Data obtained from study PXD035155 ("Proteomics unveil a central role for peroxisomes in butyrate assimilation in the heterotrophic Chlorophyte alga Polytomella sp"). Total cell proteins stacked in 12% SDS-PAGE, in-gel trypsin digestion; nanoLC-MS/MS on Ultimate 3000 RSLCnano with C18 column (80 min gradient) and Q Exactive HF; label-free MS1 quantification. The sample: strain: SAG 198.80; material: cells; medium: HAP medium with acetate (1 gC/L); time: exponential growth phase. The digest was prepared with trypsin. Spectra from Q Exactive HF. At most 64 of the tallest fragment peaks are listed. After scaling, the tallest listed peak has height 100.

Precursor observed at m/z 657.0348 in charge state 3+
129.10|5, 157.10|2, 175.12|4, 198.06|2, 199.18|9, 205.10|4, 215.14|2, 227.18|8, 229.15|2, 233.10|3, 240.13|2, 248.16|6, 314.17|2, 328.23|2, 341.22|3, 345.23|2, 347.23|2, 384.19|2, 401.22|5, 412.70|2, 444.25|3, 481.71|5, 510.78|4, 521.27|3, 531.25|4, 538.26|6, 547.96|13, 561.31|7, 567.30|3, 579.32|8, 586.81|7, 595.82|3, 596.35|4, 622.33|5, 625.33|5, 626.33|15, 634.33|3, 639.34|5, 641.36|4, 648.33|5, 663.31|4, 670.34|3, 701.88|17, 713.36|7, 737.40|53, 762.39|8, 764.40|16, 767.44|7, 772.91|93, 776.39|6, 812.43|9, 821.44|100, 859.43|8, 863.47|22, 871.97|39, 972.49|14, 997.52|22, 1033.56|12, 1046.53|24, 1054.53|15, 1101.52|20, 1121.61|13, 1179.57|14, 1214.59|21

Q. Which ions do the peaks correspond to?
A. 129.10: y1-H2O, 199.18: a2, 215.14: internal-LT, 227.18: b2, 240.13: internal-PAA, 248.16: y2, 347.23: y3, 521.27: y4, 547.96: y16^3+, 701.88: y13^2+, 737.40: y14^2+, 764.40: y15-NH3^2+, 772.91: y15^2+, 812.43: y16-H2O^2+, 821.44: y16^2+, 871.97: y17^2+, 1046.53: y10

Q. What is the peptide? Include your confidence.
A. LLTPAASLRPGAAQTC[+71.0371]VTK (0.90)